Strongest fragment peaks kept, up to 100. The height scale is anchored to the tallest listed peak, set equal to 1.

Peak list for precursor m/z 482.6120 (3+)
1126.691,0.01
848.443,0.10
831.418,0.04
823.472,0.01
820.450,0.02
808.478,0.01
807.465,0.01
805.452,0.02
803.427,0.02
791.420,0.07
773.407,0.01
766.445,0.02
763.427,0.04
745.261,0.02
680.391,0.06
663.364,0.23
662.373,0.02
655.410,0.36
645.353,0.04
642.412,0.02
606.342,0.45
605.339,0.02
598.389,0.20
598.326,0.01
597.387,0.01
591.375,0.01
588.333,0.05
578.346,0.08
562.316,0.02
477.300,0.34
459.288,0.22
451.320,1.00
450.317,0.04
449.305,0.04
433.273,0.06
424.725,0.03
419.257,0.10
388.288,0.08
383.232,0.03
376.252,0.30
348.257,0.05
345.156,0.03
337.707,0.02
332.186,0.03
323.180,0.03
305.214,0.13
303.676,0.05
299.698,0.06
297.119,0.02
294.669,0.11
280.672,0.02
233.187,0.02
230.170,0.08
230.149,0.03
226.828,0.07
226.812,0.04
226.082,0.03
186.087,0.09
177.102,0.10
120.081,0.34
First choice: (tmtpro)-ATEGQGFK(tmtpro)
Probability correct: 99%
PTMs: a TMTpro tag on the N-terminus and a TMTpro tag on K8; Chemical formula: C52[13C]14H106N12[15N]4O19; Theoretical neutral mass: 1444.8171 Da; Explained intensity: 77%; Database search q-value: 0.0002; Neutral mass: 1444.814 Da
Annotated peaks: 120.081 is Imm-F | 186.087 is internal GQ | 299.698 is y2 2+ | 305.214 is intact tag | 348.257 is a1 | 376.252 is b1 | 449.305 is a2 | 451.320 is y1 | 459.288 is b2-H2O | 477.300 is b2 | 578.346 is a3 | 588.333 is b3-H2O | 598.389 is y2 | 606.342 is b3 | 645.353 is b4-H2O | 655.410 is y3 | 663.364 is b4 | 763.427 is a5 | 766.445 is y4-NH3 | 773.407 is b5-H2O | 791.420 is b5 | 820.450 is a6 | 831.418 is b6-NH3 | 848.443 is b6

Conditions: Proteolysis was carried out with trypsin. Analysis was carried out on Orbitrap Fusion Lumos.